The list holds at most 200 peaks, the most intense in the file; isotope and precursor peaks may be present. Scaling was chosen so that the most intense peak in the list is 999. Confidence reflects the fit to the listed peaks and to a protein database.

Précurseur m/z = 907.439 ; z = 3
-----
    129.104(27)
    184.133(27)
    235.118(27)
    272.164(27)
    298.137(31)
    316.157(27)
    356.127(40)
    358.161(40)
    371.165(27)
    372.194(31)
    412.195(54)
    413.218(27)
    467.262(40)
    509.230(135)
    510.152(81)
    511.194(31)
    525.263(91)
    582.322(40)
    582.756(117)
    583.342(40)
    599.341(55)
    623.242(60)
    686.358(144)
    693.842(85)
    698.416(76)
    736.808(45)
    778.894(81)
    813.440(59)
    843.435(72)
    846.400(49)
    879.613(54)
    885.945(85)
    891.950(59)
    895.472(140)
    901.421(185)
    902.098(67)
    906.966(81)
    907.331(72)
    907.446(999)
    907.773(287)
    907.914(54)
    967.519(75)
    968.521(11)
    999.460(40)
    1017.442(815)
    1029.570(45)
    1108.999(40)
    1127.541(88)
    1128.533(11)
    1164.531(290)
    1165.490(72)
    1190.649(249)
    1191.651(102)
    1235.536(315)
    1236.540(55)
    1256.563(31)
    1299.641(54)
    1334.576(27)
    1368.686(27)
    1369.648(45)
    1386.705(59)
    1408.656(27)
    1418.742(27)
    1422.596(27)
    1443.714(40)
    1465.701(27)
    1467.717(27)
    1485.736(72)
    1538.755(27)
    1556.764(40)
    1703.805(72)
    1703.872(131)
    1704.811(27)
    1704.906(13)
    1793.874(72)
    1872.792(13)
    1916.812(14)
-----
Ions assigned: 1017.44 (y9), 509.23 (y9^2), 1164.53 (y10), 582.76 (y10^2), 1235.54 (y11), 599.34 (b5), 698.42 (b6), 813.44 (b7), 1299.64 (b12), 693.84 (b13^2), 1485.74 (b14), 1556.76 (b15), 778.89 (b15^2), 1703.87 (b16), 1109.00 (y21-H2O^2), 235.12 (b4-NH3^2), 582.32 (b5-NH3), 1368.69 (b13-H2O), 1369.65 (b13-NH3), 1467.72 (b14-H2O), 1538.76 (b15-H2O), 843.44 (b16-H2O^2), 891.95 (b17-H2O^2), 901.42 (prec-H2O^3), 358.16 (internal IDE), 1236.54 (y11 M+1)
Peptide call: KIDEIVDSLNGDSVAFPEEEANSNK 90%
Intensity explained: 43%
Protein: Glutamine-dependent NAD(+) synthetase (At1g55090, Q9C723)
Observed mass: 2719.295 Da
Residues whose order the peaks leave open: K1-I5, S8-D12, P17-K25

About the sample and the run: Biological source: Arabidopsis thaliana. The proteins were cleaved with trypsin. Instrument for these spectra: TripleTOF 5600.